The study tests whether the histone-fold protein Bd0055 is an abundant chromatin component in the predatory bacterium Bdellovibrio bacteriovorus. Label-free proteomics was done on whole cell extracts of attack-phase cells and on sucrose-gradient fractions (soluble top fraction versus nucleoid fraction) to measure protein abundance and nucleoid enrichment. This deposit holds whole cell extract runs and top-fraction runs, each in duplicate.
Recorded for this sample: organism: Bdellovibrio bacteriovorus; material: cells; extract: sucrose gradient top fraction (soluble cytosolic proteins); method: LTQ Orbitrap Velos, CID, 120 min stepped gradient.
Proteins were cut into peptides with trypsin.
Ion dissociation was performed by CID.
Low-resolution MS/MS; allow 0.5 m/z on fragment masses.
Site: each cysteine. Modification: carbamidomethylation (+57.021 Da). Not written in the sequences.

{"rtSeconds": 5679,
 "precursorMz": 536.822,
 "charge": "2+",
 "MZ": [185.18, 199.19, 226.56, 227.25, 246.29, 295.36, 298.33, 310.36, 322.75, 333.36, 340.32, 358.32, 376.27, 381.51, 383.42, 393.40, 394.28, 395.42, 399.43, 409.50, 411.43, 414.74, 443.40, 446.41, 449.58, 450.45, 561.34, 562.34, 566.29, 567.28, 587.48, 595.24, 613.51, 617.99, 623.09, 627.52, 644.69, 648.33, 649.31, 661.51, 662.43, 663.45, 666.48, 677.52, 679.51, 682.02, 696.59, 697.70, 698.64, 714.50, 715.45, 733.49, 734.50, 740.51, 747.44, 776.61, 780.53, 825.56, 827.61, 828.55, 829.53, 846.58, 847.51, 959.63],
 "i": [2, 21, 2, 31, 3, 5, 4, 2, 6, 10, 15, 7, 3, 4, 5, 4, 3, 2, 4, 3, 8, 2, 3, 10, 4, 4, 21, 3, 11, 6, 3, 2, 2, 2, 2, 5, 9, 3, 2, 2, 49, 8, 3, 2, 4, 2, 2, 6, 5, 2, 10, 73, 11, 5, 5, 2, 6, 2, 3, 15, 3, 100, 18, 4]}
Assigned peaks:
m/z 846.58: y8
m/z 733.49: y7
m/z 662.43: y6
m/z 227.25: b2
m/z 199.19: a2
m/z 561.34: y5
m/z 847.51: y8 iso1
m/z 828.55: y8-H2O
m/z 340.32: b3
m/z 734.50: y7 iso1
m/z 715.45: y7-H2O
m/z 333.36: y3
m/z 446.41: y4
m/z 411.43: b4
m/z 663.45: y6 iso1
m/z 383.42: a4
m/z 627.52: b6
m/z 740.51: b7
m/z 393.40: b4-H2O
m/z 959.63: y9
m/z 246.29: y2
m/z 562.34: y5 iso1
m/z 827.61: b8
Call: ILIATDLSAR - 99%
Mods: none | Chemical formula: C47H85N13O15 | Protein match: Putative ATP-dependent RNA helicase (rhlE, Q6MQX8) | Position in protein: 298-307 | Organism: Bdellovibrio bacteriovorus